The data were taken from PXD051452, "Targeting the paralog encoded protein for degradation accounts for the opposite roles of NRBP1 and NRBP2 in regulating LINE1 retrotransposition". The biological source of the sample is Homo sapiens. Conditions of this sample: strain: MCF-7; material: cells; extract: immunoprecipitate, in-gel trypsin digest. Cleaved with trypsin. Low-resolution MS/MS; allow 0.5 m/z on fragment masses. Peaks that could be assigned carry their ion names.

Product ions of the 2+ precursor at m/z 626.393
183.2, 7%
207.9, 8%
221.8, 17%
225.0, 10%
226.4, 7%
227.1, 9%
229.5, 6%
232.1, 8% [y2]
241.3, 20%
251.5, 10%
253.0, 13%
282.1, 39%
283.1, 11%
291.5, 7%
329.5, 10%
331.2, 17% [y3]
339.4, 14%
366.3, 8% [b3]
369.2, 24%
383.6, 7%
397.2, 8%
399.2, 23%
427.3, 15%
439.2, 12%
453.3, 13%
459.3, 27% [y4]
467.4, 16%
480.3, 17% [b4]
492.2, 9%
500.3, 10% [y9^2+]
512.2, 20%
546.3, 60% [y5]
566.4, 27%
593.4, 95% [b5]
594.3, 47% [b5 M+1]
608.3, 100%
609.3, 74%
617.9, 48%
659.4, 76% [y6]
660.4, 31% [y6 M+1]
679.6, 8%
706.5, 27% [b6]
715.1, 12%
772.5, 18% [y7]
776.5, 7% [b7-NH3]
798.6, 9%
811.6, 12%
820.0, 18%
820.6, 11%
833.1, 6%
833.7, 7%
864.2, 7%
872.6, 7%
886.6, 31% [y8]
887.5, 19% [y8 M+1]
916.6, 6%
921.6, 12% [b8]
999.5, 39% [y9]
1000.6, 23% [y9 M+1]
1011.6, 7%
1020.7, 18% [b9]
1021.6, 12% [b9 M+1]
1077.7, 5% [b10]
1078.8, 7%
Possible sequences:
* (+26)-LLLNLISQVGR (prob. 90%)
Modifications: an acetaldehyde adduct on the N-terminus
Theoretical neutral mass: 1250.7711 Da
Taxon: Homo sapiens
Observed mass: 1250.771 Da